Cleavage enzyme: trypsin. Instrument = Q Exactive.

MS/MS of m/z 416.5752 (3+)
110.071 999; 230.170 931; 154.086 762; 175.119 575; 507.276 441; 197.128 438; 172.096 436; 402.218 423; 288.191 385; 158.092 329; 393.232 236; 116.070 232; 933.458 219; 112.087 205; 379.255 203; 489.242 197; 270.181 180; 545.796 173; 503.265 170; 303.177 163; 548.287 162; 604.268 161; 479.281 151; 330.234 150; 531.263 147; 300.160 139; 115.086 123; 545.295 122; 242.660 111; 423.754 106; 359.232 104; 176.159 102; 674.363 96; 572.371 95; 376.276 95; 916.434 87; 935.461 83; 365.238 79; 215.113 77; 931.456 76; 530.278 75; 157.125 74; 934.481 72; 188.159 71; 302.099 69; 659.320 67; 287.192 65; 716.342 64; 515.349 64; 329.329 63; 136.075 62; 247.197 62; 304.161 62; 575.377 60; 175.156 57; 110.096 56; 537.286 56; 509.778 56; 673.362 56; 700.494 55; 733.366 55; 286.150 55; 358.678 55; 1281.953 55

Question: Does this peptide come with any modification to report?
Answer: Yes - a TMT 6/10/11-plex tag on the N-terminus and a TMT 6/10/11-plex tag on K6.

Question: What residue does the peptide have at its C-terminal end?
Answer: It is arginine (R).

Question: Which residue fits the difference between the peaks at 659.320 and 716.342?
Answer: A gap of 57.022 fits glycine (G), residue mass 57.021.

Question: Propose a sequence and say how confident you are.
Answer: (+229.16)-GDEQGK(+229.16)R
P(correct): 99%

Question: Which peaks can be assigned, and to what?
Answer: 175.119 is y1, 359.232 is y4²⁺, 423.754 is y5²⁺, 287.192 is b1, 402.218 is b2, 531.263 is b3, 659.320 is b4, 716.342 is b5, 158.092 is y1-NH3, 515.349 is y2-NH3, 572.371 is y3-NH3, 503.265 is a3, 112.087 is imm(R-NH3), 230.170 is whole tag